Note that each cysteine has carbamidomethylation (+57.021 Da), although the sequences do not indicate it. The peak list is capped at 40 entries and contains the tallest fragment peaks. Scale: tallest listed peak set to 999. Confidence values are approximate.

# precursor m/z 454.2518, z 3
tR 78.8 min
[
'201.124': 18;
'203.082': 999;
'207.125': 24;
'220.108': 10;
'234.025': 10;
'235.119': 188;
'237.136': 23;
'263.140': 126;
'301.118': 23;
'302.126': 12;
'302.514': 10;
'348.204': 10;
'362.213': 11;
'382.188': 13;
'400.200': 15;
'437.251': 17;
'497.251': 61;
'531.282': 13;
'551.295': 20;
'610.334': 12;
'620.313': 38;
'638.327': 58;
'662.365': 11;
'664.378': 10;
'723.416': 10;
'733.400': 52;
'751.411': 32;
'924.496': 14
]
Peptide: TVVHGGSLIPHPF - 99%
Modified residues: none; Molecular formula: C64H97N17O16; Monoisotopic mass: 1359.7299 Da; Precursor error: +2.7 ppm; Bonds covered: 9 of 12; Source protein: Low-density lipoprotein receptor-related protein 2 (LRP2, P98164); Protein positions: 593-605; Species: Homo sapiens; Specificity: one end was not made by the enzyme
Labelled peaks:
[
'201.124': 18 (b2);
'203.082': 999 (?);
'207.125': 24 (?);
'220.108': 10 (?);
'234.025': 10 (?);
'235.119': 188 (?);
'237.136': 23 (?);
'263.140': 126 (y2);
'301.118': 23 (?);
'302.126': 12 (?);
'302.514': 10 (?);
'348.204': 10 (internal-IPH);
'362.213': 11 (y6^2+);
'382.188': 13 (y3-H2O);
'400.200': 15 (y3);
'437.251': 17 (b4);
'497.251': 61 (y4);
'531.282': 13 (y10^2+);
'551.295': 20 (b6);
'610.334': 12 (y5);
'620.313': 38 (b7-H2O);
'638.327': 58 (b7);
'662.365': 11 (?);
'664.378': 10 (?);
'723.416': 10 (y6);
'733.400': 52 (b8-H2O);
'751.411': 32 (b8);
'924.496': 14 (y9)
]

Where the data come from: Source organism: Homo sapiens. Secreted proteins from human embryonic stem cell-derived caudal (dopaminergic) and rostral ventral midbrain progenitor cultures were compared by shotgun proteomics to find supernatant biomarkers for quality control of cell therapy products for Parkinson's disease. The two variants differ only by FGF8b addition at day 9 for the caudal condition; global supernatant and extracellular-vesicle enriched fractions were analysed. The digest was prepared with trypsin. Precursors were fragmented using HCD.